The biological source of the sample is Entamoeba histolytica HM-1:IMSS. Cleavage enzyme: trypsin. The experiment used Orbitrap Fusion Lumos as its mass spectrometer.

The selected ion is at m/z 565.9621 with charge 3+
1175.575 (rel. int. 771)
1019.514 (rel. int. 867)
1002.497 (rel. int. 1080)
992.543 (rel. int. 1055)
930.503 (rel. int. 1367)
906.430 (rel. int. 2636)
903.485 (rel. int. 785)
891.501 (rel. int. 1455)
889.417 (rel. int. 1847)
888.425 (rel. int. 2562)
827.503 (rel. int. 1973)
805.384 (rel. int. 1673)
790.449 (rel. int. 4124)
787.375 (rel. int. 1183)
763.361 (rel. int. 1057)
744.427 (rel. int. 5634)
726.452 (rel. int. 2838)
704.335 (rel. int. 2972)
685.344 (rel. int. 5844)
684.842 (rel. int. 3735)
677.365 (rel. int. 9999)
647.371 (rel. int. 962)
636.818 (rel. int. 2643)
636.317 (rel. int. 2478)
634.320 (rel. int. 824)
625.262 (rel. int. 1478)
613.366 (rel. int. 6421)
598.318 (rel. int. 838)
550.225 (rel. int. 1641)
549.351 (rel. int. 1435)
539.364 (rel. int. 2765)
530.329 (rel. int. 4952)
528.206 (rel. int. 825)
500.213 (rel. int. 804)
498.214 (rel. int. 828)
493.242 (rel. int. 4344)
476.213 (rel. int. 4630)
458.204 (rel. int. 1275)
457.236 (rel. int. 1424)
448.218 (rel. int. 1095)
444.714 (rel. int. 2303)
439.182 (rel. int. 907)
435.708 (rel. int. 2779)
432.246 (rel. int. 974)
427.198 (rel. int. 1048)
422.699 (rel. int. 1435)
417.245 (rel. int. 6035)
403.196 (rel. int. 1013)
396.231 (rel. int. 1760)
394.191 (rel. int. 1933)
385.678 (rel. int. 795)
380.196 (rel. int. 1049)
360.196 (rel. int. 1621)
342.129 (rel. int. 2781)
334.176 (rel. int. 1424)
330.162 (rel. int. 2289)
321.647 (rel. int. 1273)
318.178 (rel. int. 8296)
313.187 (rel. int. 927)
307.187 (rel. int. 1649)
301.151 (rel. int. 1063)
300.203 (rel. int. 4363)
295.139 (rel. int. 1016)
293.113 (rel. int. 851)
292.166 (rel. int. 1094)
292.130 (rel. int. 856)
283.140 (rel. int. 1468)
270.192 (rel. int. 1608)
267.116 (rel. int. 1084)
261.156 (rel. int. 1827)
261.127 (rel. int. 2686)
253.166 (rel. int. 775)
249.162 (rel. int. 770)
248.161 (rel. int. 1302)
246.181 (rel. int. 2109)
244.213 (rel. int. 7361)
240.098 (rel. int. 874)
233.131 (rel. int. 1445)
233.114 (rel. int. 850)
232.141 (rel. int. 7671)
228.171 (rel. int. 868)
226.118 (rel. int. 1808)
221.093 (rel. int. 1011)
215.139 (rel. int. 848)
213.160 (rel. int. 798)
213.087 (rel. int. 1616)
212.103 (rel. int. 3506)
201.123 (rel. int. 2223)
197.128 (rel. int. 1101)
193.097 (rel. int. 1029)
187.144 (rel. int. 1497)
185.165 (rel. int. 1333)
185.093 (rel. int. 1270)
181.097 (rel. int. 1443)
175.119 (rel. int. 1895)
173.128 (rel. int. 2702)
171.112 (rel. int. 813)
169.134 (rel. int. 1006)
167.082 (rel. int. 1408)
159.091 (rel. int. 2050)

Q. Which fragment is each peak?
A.
261.16,y2 +NK
318.18,y3 +G
417.25,y4 +V
530.33,y5 +L
677.37,y6 +M(ox)
790.45,y7 +I
891.50,y8 +T
992.54,y9 +T
292.17,b2 +KY
493.24,b4 +SN
704.34,b6 +PN
805.38,b7 +T
403.20,b7²⁺
906.43,b8 +T
1019.51,b9 +I
301.15,y3-NH3
613.37,y6-CH4SO
726.45,y7-CH4SO
827.50,y8-CH4SO
181.10,b3-H2O²⁺
476.21,b4-NH3
787.38,b7-H2O
394.19,b7-H2O²⁺
888.43,b8-H2O
444.71,b8-H2O²⁺
1002.50,b9-NH3
360.20,internal M(ox)LV

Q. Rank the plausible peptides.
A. {"KYSNPNTTIM(ox)LVGNK": "99%"}

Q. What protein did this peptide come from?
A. Rab family GTPase (EHI_067850, A0A8U0WPX5), residues 154 to 168 (shared; other genes: 1).

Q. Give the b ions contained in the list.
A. b2, b4, b6, b7, b8 and b9.